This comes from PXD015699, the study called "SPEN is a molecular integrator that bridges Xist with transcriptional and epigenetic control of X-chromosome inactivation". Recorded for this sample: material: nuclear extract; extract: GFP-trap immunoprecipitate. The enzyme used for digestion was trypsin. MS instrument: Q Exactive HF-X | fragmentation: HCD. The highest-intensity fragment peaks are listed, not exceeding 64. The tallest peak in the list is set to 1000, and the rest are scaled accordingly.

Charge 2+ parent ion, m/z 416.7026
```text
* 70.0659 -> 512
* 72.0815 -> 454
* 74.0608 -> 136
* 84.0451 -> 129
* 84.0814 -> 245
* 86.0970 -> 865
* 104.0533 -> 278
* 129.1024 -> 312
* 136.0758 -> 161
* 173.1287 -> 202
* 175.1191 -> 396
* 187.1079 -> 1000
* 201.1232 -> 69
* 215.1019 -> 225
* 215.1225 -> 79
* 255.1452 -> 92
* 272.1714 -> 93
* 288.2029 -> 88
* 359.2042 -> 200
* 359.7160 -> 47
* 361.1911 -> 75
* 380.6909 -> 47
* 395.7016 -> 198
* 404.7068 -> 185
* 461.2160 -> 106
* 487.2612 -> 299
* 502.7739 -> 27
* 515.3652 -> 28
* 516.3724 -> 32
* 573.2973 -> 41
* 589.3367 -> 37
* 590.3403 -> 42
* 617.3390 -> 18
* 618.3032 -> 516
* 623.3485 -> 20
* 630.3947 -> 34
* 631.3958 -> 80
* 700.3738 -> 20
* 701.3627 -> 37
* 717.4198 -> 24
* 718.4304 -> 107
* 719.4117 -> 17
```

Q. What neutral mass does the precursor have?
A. 831.391 Da, the result of (m/z minus 1.00728) times 2.

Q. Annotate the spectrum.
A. 70.07 Imm-P; 72.08 Imm-V; 84.05 Imm-Q-NH3; 104.05 Imm-M; 175.12 y1; 187.11 a2; 215.10 b2; 255.15 y2-NH3; 272.17 y2; 359.20 y3; 487.26 y4; 618.30 y5

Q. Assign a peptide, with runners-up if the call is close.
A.
1) DVMQSPR (99%)